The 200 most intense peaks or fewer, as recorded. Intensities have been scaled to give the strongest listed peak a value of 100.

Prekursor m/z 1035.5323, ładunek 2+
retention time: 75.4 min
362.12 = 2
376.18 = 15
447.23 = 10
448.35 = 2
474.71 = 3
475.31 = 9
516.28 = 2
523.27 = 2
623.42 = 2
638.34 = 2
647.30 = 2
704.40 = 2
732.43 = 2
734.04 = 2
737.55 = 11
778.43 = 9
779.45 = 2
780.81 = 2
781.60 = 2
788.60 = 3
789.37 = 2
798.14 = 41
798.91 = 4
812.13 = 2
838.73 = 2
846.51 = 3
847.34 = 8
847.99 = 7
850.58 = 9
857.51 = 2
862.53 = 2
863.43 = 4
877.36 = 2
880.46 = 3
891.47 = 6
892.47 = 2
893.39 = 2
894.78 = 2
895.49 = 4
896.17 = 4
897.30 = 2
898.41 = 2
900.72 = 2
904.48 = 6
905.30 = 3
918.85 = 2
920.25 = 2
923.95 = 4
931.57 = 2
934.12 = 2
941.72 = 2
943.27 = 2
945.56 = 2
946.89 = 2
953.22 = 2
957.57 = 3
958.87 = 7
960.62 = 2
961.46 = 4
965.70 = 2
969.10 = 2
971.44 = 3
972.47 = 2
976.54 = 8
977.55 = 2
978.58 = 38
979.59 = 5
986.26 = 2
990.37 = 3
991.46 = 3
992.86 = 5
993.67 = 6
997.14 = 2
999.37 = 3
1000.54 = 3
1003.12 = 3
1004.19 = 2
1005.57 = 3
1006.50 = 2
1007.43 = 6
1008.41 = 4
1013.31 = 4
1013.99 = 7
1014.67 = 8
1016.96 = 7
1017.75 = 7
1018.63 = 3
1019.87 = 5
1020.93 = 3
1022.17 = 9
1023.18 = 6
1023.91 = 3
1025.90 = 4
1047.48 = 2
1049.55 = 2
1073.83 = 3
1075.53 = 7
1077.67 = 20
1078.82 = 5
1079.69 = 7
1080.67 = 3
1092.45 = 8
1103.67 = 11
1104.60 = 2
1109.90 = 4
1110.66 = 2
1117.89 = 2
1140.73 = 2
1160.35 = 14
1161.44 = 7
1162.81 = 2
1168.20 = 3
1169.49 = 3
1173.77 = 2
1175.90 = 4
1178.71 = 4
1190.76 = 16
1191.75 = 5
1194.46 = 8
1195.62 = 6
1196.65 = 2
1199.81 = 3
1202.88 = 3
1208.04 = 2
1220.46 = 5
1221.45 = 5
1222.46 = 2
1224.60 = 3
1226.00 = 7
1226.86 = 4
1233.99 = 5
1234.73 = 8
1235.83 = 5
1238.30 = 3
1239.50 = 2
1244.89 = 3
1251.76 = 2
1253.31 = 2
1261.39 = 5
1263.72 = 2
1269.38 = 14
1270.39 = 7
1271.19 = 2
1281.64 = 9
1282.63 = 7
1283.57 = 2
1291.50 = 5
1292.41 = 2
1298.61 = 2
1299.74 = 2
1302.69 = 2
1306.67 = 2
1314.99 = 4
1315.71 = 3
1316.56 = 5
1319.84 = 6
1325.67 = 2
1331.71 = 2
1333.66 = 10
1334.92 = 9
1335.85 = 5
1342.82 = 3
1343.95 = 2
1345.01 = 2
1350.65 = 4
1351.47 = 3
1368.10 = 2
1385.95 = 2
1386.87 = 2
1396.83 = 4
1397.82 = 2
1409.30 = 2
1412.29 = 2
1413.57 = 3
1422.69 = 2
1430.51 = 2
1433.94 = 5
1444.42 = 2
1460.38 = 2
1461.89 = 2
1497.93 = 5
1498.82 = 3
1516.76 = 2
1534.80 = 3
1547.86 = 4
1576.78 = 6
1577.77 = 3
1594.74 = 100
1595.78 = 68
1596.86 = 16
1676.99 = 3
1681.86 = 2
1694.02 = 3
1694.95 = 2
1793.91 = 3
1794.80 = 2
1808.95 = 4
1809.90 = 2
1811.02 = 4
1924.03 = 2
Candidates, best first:
#1 VYMENNELVQINSYLLK	99%
Modifications: none
Backbone bonds with an ion: 11 of 16
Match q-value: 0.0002
Protein: Alanine racemase (alr2, Q180W0)
Protein's organism: Clostridioides difficile
Measured neutral mass: 2069.050 Da
Residues whose order the peaks leave open: V1-M3, Y14-L16
Ions assigned:
| m/z | ion |
|---|---|
| 376.18 | b3-H2O |
| 623.42 | y5 |
| 737.55 | y6 |
| 850.58 | y7 |
| 863.43 | b7-NH3 |
| 880.46 | b7 |
| 976.54 | b8-NH3 |
| 977.55 | b8-NH3 iso1 |
| 978.58 | y8 |
| 979.59 | y8 iso1 |
| 1075.53 | b9-NH3 |
| 1077.67 | y9 |
| 1078.82 | y9 iso1 |
| 1092.45 | b9 |
| 1190.76 | y10 |
| 1191.75 | y10 iso1 |
| 1315.71 | b11-H2O |
| 1319.84 | y11 |
| 1333.66 | b11 |
| 1534.80 | b13 |
| 1547.86 | y13 |
| 1676.99 | y14 |
| 1793.91 | b15-NH3 |
| 1794.80 | b15-NH3 iso1 |
| 1924.03 | b16 |

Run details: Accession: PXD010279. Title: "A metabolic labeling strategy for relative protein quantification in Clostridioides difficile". The biological material was derived from Clostridioides difficile 630. Sample conditions: strain: 630Δerm; material: cells; extract: cytosolic protein fraction; medium: brain heart infusion (BHI) complex medium; time: late exponential phase; internal standard: 15N-labelled cells grown on 15N-CDCM. The proteins had been digested by trypsin. MS/MS on LTQ Orbitrap Velos, fragmentation by CID. Fragments were measured at unit resolution, so match them within 0.5 m/z.